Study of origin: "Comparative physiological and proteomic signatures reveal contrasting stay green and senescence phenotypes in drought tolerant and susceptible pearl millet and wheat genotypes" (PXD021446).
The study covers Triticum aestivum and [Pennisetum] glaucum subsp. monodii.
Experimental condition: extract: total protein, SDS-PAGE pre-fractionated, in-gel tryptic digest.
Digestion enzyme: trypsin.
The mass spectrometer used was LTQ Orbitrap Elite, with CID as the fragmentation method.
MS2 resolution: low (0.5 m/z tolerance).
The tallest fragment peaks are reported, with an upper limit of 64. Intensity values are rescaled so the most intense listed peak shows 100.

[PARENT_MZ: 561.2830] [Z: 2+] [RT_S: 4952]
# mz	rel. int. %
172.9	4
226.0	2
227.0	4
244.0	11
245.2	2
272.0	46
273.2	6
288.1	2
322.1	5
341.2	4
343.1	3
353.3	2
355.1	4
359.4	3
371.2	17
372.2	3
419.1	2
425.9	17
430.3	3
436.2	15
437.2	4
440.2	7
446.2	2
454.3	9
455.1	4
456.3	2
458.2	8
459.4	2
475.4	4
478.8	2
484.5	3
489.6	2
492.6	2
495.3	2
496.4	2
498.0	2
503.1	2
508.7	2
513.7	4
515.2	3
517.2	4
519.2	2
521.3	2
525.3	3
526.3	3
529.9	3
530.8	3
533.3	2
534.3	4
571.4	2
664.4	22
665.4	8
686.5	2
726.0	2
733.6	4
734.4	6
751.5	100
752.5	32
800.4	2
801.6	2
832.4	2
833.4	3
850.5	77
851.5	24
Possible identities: {"DGVVSLDNFR": "good"}
Mods: none | Calculated mass: 1120.5513 Da | Bond coverage: 6 of 9 | Stretches of unproven order: D1-G2, L6-D7, F9-R10
Fragment matches: 172.9 (b2+), 244.0 (a3+), 272.0 (b3+), 322.1 (y2+), 343.1 (a4+), 353.3 (b4-H2O+), 371.2 (b4+), 372.2 (b4+ iso1), 425.9 (y7++), 436.2 (y3+), 437.2 (y3+ iso1), 440.2 (b5-H2O+), 458.2 (b5+), 534.3 (y4-NH3+), 664.4 (y5+), 665.4 (y5+ iso1), 751.5 (y6+), 752.5 (y6+ iso1), 832.4 (y7-H2O+), 833.4 (y7-NH3+), 850.5 (y7+), 851.5 (y7+ iso1)